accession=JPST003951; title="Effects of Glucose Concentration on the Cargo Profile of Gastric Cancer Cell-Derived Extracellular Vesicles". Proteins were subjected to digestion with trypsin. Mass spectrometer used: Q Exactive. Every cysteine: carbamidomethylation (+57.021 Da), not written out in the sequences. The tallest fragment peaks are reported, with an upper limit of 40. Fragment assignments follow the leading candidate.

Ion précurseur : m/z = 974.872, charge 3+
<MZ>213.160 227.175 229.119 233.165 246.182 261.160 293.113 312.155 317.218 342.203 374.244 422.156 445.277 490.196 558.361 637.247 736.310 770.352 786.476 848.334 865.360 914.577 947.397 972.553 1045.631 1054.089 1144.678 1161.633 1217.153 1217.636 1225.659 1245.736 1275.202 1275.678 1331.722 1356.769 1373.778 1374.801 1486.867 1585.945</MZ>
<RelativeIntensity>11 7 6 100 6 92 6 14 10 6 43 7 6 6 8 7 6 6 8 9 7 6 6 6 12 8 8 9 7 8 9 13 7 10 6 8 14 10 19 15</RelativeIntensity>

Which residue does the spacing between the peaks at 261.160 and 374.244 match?
That is a gap of 113.084, so it matches leucine or isoleucine (L/I) (residue mass 113.084).

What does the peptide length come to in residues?
25 amino acid residues.

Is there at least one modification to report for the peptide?
No, none.

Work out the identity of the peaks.
| m/z | ion |
|---|---|
| 233.165 | a2+ |
| 261.160 | b2+ |
| 374.244 | b3+ |
| 1486.867 | y13+ |
| 1585.945 | y14+ |
| 1373.778 | y12+ |
| 1245.736 | y11+ |
| 213.160 | internal-LV |
| 317.218 | y3+ |
| 1225.659 | y21++ |
| 1144.678 | y10+ |
| 1356.769 | y12-NH3+ |
| 786.476 | y7+ |
| 558.361 | y5+ |
| 422.156 | internal-YEE |
| 227.175 | internal-IL |
| 445.277 | y4+ |
| 229.119 | internal-VE |
| 246.182 | y2+ |
| 914.577 | y8+ |
| 1331.722 | y23++ |
| 342.203 | internal-LVE |
| 293.113 | internal-YE |

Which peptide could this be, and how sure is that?
- FILVENTYEEVVLQTVMKDILQAVK: 0.99

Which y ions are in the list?
y2, y3, y4, y5, y7, y8, y10, y11, y12, y13, y14, y21 and y23.

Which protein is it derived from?
Protein Niban 2 (Niban2, Q8R1F1), residues 530 to 554.

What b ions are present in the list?
b2 and b3.